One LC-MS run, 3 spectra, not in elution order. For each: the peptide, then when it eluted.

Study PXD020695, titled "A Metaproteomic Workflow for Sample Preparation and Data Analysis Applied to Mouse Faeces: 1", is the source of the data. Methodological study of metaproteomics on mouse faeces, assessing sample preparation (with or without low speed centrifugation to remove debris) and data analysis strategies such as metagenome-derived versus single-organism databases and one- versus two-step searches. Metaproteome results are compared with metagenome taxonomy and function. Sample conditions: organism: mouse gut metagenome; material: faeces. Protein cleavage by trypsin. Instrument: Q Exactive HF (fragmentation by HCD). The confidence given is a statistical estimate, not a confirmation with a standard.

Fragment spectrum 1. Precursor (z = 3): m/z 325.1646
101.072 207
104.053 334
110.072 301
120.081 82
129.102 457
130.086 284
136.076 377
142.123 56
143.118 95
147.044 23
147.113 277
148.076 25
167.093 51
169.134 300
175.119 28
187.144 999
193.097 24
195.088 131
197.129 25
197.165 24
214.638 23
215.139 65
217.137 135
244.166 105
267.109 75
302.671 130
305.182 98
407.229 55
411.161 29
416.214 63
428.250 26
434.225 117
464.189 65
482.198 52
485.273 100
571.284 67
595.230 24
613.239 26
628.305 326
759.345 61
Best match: TLMGHESAK (0.99)
What each peak is: y1 at 147.113; y3 at 305.182; y4 at 434.225; y5 at 571.284; y6 at 628.305; y7 at 759.345; b2 at 215.139; y1-H2O at 129.102; y1-NH3 at 130.086; y4-H2O at 416.214; b2-H2O at 197.129; a2 at 187.144; internal GH-CO at 167.093; internal GH at 195.088; internal HE at 267.109; internal GHES at 411.161; imm. M at 104.053; imm. H at 110.072
Elution time: 8.4 minutes

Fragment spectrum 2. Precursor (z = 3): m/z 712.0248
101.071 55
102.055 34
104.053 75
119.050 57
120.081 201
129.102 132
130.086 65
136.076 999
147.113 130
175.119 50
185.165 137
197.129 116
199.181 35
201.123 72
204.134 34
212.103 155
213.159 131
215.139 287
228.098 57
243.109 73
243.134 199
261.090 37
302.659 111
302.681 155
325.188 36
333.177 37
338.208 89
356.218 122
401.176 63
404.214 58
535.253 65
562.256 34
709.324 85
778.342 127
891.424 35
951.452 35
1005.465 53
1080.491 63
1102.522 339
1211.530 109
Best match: EILLGTNQYPNINEMAADK (0.99)
What each peak is: y1 at 147.113; y3 at 333.177; y4 at 404.214; y5 at 535.253; y7 at 778.342; y8 at 891.424; y9 at 1005.465; y10 at 1102.522; b2 at 243.134; b3 at 356.218; y1-H2O at 129.102; y1-NH3 at 130.086; b3-H2O at 338.208; a1 at 102.055; a2 at 215.139; internal PN at 212.103; internal NQ at 243.109; internal EM at 261.090; internal PNI at 325.188; internal GTNQ at 401.176; imm. Q at 101.071; imm. M at 104.053; imm. Y at 136.076
Elution time: 85.2 minutes

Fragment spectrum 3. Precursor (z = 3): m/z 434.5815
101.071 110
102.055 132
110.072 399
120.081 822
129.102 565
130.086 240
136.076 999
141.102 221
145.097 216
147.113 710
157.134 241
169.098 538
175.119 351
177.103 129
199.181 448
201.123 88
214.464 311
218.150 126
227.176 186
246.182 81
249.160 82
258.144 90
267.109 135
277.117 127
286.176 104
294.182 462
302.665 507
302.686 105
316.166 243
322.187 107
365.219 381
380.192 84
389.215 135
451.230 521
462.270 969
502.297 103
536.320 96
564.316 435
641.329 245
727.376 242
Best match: ALHEIYLPAFK (0.99)
What each peak is: y1 at 147.113; y2 at 294.182; y3 at 365.219; y4 at 462.270; b3 at 322.187; b4 at 451.230; b5 at 564.316; b6 at 727.376; y1-H2O at 129.102; y1-NH3 at 130.086; a2 at 157.134; a5 at 536.320; internal PA-CO at 141.102; internal PA at 169.098; internal HE at 267.109; internal PAF at 316.166; internal LHE at 380.192; imm. E at 102.055; imm. H at 110.072; imm. F at 120.081; imm. Y at 136.076
Elution time: 71.9 minutes